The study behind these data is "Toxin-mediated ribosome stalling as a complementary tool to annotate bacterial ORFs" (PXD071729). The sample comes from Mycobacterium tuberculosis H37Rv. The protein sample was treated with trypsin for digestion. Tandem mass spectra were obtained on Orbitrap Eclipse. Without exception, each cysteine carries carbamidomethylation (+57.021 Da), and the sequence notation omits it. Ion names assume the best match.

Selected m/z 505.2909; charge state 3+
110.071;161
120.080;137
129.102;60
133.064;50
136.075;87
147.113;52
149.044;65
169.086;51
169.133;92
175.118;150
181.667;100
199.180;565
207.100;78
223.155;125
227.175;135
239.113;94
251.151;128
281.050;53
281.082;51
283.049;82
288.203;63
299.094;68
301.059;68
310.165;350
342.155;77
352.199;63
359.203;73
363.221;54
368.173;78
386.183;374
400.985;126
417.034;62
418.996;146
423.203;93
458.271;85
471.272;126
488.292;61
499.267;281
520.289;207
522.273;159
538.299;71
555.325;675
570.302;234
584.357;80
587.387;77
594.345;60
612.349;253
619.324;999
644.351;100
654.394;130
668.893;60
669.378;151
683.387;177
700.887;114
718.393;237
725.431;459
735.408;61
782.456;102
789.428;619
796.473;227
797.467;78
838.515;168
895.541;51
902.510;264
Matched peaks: 175.12 y1 +R, 423.20 y3 +M(ox)T, 522.27 y4 +V, 619.32 y5 +P, 310.17 y5²⁺, 718.39 y6 +V, 789.43 y7 +A, 902.51 y8 +I, 520.29 y9²⁺ +H, 644.35 y11²⁺ +FT, 700.89 y12²⁺ +L, 227.18 b2 +IL, 612.35 b5 +FTH, 725.43 b6 +I, 363.22 b6²⁺, 796.47 b7 +A, 895.54 b8 +V, 359.20 y3-CH4SO, 458.27 y4-CH4SO, 555.33 y5-CH4SO, 654.39 y6-CH4SO, 838.52 y8-CH4SO, 488.29 y9-CH4SO²⁺, 668.89 y12-CH4SO²⁺, 594.35 b5-H2O, 199.18 a2, 584.36 a5, 223.16 internal HI-CO, 239.11 internal TH, 251.15 internal HI, 352.20 internal THI, 368.17 internal FTH-H2O, 386.18 internal FTH, 499.27 internal LFTH, 110.07 imm H, 120.08 imm F
Proposed sequence: ILFTHIAVPVM(ox)TR
Match confidence: confident
Molecular formula: C70H116N18O17S
Precursor mass error: +1.5 ppm
Bonds covered: 10 of 12
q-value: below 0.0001
Organism: Mycobacterium tuberculosis